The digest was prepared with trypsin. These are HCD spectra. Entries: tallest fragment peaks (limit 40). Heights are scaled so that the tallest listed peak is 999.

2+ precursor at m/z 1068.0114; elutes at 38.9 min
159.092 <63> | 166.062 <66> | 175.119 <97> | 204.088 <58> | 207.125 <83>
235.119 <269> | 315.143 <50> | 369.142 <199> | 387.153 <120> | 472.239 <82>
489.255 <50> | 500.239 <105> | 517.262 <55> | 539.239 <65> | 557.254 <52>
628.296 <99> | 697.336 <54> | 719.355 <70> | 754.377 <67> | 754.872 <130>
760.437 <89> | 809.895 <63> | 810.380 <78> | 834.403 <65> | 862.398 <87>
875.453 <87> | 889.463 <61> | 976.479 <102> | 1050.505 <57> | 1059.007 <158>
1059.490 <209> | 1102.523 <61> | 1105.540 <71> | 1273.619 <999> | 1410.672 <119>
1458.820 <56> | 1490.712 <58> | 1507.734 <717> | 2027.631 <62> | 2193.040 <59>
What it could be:
* EAADLQPHPAESGITEQWR	99%
Mods: none | Formula: C92H139N27O32 | Mass error: +0.1 ppm | Observed mass: 2134.008 Da | Order not fixed by the main ion series: E1-D4, P9-A10, G13-I14, T15-E16, Q17-W18
Marked peaks: {"159.092": "Imm-W", "175.119": "y1", "207.125": "internal PH-CO", "235.119": "internal PH", "369.142": "b4-H2O", "387.153": "b4", "472.239": "y3-NH3", "489.255": "y3", "500.239": "b5", "628.296": "b6", "697.336": "y12-NH3^2", "719.355": "y5", "754.377": "y13^2", "809.895": "y14-NH3^2", "862.398": "b8", "889.463": "y7", "976.479": "y8", "1059.007": "precursor-H2O^2", "1059.490": "precursor-NH3^2", "1105.540": "y9", "1273.619": "y11", "1410.672": "y12", "1490.712": "y13-NH3", "1507.734": "y13"}